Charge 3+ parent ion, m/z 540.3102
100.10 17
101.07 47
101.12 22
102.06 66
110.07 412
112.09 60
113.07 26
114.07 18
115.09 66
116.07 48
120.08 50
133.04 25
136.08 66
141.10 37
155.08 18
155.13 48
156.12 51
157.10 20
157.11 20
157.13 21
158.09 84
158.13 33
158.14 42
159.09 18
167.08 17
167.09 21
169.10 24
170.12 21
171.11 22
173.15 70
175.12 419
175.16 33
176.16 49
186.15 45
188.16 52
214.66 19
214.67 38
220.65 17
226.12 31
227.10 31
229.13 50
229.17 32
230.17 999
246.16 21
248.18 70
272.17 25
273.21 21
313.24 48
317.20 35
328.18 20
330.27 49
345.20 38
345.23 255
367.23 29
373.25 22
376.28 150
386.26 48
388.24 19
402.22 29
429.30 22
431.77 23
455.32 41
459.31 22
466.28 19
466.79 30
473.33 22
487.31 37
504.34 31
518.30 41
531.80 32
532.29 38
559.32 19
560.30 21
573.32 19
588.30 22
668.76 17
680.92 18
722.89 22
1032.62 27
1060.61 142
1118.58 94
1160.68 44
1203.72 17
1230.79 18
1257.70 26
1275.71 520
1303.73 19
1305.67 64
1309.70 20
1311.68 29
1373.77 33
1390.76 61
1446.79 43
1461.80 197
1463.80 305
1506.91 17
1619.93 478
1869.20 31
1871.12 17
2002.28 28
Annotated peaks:
y1 175.12
y2 246.16
y3 345.23
y5 559.32
b1 317.20
b2 388.24
b3++ 373.25
b5++ 466.28
b6 1060.61
b9 1373.77
y1-H2O 157.11
y1-NH3 158.09
y2-NH3 229.13
a6 1032.62
immonium E 102.06
immonium R-NH3 112.09
intact tag 230.17
Best candidate: [TMT6plex]-SAK[TMT6plex]GEEVDVAR
Conf.: very strong, 99%
Competing matches: n/a
Formula: C63[13C]8H121N17[15N]2O23 | Calculated monoisotopic mass: 1617.9092 Da | Precursor mass error: -0.3 ppm | Explained intensity: 33% | Backbone bonds with an ion: 8 of 10 | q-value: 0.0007 | Species: Homo sapiens | Order not fixed by the main ion series: G4-E5, V7-D8

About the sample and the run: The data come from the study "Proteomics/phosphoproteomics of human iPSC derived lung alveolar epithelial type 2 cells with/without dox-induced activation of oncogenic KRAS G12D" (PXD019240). The sample was taken from Homo sapiens. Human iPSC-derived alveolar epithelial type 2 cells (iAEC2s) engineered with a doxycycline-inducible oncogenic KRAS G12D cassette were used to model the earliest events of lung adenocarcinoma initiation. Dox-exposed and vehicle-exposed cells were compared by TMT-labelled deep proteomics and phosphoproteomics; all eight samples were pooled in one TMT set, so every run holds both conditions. Sample conditions: strain: iPSC line with NKX2-1 GFP and SFTPC tdTomato reporters; material: iPSC-derived alveolar epithelial type 2 cells; genotype: doxycycline-inducible KRAS G12D in AAVS1; extract: whole proteome; tmt mix: doxycycline vs vehicle. Protein digestion was performed with trypsin. The peptides were measured on Q Exactive HF-X. Fragment peaks have been charge-reduced to 1+ wherever their charge could be determined.